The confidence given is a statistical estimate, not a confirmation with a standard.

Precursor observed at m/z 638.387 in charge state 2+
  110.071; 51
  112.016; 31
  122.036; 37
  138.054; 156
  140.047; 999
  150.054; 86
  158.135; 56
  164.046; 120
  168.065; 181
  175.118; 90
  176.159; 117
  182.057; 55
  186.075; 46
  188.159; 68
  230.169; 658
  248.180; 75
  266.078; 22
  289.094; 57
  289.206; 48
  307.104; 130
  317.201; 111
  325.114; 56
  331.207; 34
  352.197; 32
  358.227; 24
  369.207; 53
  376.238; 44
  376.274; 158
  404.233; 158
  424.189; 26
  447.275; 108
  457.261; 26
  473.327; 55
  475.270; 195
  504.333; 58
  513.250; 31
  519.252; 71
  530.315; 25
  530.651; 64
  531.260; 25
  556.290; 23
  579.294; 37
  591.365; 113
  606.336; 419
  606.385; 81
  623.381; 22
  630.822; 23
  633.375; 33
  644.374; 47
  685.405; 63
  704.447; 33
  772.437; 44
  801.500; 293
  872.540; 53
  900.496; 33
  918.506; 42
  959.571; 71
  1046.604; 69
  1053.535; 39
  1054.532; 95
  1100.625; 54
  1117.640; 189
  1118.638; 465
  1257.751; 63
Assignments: {"y1 +K(+229.16)": 376.274, "y2 +Q": 504.333, "y3 +S": 591.365, "y4 +L": 704.447, "y5 +P": 801.500, "y6 +A": 872.540, "y7 +S": 959.571, "b1 +(+229.16)-S": 317.201, "b2 +S": 404.233, "b3 +A": 475.270, "b5 +PL": 685.405, "b6 +S": 772.437, "b7 +Q": 900.496, "b3-H2O": 457.261, "a1": 289.206, "a2": 376.238, "a3": 447.275, "intact tag": 230.169}
Candidate: (+229.16)-SSAPLSQK(+229.16) - confident, 99%
Modifications: a TMT 6/10/11-plex tag on the N-terminus and a TMT 6/10/11-plex tag on K8
Formula: C50[13C]8H100N12[15N]2O17
Matched intensity: 33%
Backbone bonds with an ion: 7 of 7
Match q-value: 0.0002
Source protein: Nuclear pore complex protein Nup88 (NEMVEDRAFT_v1g110975, A7SAH3)
Location: 541-548
Stretches of unproven order: none

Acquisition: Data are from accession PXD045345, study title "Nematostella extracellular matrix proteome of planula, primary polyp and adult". Derived from Nematostella vectensis. Conditions of this sample: material: decellularized mesoglea (extracellular matrix). Protease: trypsin. What were the spectra measured on? Q Exactive.